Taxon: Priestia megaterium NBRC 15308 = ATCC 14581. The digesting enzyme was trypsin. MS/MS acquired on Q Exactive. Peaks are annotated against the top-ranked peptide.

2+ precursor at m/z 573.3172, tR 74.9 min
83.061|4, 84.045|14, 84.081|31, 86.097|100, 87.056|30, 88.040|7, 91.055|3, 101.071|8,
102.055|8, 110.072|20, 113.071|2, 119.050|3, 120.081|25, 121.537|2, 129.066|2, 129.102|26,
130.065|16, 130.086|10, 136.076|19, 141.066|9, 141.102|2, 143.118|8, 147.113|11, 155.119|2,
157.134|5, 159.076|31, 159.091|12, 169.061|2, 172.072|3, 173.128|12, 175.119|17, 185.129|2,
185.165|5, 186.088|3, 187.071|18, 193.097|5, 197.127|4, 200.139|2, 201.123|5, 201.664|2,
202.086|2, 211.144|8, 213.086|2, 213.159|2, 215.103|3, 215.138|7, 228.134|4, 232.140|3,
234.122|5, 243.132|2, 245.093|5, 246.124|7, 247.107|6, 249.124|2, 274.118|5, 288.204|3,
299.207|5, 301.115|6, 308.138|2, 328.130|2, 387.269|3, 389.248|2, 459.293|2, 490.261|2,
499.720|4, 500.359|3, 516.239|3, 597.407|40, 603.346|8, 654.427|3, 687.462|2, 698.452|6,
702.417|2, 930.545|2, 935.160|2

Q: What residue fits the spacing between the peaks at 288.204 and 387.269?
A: Difference 99.065, in line with valine (V) (residue mass 99.068).

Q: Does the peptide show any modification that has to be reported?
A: Negative.

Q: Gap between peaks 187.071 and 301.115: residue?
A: They sit 114.044 apart, and that matches asparagine (N) (residue mass 114.043).

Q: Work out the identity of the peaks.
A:
86.10 → L/I immonium
87.06 → N immonium
88.04 → a1
120.08 → F immonium
159.08 → a2
169.06 → b2-H2O
175.12 → y1
185.17 → int LV-CO
186.09 → int AN
187.07 → b2
211.14 → int PL
213.16 → int LV
249.12 → int FT
288.20 → y2
299.21 → y5++
301.12 → b3
387.27 → y3
500.36 → y4
597.41 → y5
698.45 → y6

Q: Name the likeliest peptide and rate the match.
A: DANFTPLVIR
Confidence in the match: firm